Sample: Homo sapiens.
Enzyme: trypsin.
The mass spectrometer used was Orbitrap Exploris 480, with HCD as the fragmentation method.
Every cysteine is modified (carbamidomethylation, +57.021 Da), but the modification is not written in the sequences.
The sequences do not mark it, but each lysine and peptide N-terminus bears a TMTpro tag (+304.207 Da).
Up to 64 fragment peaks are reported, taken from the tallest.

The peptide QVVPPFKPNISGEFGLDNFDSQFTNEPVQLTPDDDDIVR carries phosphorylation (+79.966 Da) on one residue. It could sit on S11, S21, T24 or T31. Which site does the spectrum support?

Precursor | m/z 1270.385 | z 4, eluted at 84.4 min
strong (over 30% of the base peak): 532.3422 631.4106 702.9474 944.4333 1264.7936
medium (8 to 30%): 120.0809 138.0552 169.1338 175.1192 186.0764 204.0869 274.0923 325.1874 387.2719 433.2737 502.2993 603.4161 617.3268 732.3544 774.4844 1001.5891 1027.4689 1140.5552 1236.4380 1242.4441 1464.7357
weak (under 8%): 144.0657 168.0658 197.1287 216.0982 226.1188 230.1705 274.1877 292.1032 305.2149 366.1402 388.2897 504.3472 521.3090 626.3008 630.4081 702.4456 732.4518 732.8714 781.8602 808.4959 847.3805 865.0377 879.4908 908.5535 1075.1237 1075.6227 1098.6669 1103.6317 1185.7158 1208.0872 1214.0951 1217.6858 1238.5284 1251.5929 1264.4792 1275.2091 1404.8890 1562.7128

Judged by y(13)++ at 781.8602, y(10)+ at 1238.5284 and y(13)+ at 1562.7128, the fit is to T31 and not to T24. Take y(13)++ at 781.8602, y(10)+ at 1238.5284 and y(13)+ at 1562.7128: this evidence fits T31 and not S21. T31 accounts for y(13)++ at 781.8602, b(13)++ at 1001.5891 and b(15)++ at 1103.6317, which S11 cannot do. The residue carrying it is T31: QVVPPFKPNISGEFGLDNFDSQFTNEPVQLT[Phospho]PDDDDIVR.

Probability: 99%
Annotated peaks: {"175.1192": "y(1)+ +R", "274.1877": "y(2)+ +V", "387.2719": "y(3)+ +I", "502.2993": "y(4)+ +D", "617.3268": "y(5)+ +D", "732.3544": "y(6)+ +D", "847.3805": "y(7)+ +D", "944.4333": "y(8)+ +P", "1238.5284": "y(10)+ +LT[Phospho]", "1562.7128": "y(13)+ +PVQ", "781.8602": "y(13)++", "1027.4689": "y(17)++", "433.2737": "b(1)+ +Q", "532.3422": "b(2)+ +V", "631.4106": "b(3)+ +V", "1404.8890": "b(7)+", "702.9474": "b(7)++", "808.4959": "b(9)++ +PN", "865.0377": "b(10)++ +I", "908.5535": "b(11)++ +S", "1001.5891": "b(13)++ +GE", "1075.1237": "b(14)++ +F", "1103.6317": "b(15)++ +G", "1217.6858": "b(17)++ +LD", "1140.5552": "y(10)-H3PO4+", "1464.7357": "y(13)-H3PO4+", "732.8714": "y(13)-H3PO4++", "504.3472": "a(2)+", "603.4161": "a(3)+", "169.1338": "int. VP-CO", "197.1287": "int. VP", "216.0982": "int. SQ", "325.1874": "int. PNI", "774.4844": "int. PPFK", "120.0809": "imm F", "305.2149": "cleaved tag", "1075.6227": "b(14)++ M+1"}